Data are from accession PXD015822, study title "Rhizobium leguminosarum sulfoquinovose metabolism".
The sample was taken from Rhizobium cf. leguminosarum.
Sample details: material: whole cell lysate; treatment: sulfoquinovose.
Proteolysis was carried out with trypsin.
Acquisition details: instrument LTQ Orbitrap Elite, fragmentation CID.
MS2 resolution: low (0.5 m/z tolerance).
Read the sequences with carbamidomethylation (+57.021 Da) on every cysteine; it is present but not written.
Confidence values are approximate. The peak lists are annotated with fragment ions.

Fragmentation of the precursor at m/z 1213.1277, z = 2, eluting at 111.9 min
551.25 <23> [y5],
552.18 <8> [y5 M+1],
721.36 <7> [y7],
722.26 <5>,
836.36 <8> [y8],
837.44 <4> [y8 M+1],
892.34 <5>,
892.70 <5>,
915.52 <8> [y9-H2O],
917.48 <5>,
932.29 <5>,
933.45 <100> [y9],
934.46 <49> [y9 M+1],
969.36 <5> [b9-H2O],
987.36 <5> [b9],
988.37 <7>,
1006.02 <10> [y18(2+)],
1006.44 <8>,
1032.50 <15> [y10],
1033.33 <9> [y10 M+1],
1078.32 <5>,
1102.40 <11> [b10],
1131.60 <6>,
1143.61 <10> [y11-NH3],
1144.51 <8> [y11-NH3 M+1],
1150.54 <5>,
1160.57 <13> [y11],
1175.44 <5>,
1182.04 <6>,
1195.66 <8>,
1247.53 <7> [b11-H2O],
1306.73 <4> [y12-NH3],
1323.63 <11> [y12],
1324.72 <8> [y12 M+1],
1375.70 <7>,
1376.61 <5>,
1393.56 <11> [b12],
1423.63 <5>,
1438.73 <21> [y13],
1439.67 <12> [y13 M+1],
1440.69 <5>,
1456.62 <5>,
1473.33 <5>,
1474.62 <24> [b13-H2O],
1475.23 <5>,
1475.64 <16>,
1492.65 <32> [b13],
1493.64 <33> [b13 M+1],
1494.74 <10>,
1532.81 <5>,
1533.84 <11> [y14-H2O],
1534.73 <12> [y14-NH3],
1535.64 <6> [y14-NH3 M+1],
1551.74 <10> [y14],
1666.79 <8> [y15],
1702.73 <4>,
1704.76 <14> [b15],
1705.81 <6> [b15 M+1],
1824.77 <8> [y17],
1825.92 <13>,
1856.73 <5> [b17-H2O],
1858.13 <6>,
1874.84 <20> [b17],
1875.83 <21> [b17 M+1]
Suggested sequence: LMGLWGTDLDYQVPDGLPPLPK
Est. probability: 0.99
PTMs: none
Calculated mass: 2424.2399 Da
Cleavages seen: 12 of 21
Protein match: Outer membrane protein TolC (FHS25_003820, A0ABR6GBP4)
Neutral mass: 2424.241 Da
Order not shown by the fragments: L1-L4, G6-T7, G16-L17, P18-K22